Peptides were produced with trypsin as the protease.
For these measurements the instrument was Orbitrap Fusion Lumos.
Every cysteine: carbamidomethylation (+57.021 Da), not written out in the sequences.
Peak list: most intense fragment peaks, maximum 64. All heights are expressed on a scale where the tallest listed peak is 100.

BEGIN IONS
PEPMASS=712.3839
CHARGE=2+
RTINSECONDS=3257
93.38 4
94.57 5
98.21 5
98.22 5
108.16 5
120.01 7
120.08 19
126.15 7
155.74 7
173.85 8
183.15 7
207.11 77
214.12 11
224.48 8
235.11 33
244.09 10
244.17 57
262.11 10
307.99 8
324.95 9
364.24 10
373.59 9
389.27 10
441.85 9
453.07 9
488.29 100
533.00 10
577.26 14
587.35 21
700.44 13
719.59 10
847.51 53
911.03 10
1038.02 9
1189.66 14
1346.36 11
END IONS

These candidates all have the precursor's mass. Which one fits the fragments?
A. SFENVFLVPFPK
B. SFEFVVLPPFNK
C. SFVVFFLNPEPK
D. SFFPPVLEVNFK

Choice A (SFENVFLVPFPK). b and y ions with a match: 8 for A, 2 for B, 3 for C and 2 for D.

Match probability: 99%
Ions assigned:
120.08 F immonium
207.11 a2
214.12 internal NV
235.11 b2
244.09 internal EN
244.17 y2
488.29 y4
577.26 b5
587.35 y5
700.44 y6
847.51 y7
1189.66 y10